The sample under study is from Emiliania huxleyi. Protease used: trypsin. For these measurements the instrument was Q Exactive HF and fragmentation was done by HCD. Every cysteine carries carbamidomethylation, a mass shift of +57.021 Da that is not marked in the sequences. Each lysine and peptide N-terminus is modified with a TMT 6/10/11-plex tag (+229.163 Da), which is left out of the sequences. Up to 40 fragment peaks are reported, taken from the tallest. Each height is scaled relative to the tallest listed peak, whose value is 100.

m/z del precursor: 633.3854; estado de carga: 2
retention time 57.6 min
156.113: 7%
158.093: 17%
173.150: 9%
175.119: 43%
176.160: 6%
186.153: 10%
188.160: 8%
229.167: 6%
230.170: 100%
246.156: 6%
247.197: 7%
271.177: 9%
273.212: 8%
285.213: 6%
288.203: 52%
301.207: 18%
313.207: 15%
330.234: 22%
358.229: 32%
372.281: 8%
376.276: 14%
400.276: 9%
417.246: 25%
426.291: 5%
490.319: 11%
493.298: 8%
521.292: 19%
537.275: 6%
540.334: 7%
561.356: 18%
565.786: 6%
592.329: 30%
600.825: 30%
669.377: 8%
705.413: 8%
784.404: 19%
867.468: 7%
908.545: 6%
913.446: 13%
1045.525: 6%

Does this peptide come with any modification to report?
None.

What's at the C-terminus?
That is lysine (K).

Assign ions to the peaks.
y(1): 376.276
y(2): 490.319
y(3): 561.356
y(6): 908.545
b(1): 358.229
b(2): 521.292
b(3): 592.329
b(4): 705.413
a(1): 330.234
a(2): 493.298
tag ion: 230.170

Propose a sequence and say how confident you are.
QYAIANK
Posterior probability: 99%
Competing matches: nothing close

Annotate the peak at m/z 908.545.
m/z 908.545 = y(6); the last 6 residues (YAIANK), charge 1+.

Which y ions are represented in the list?
y1, y2, y3 and y6.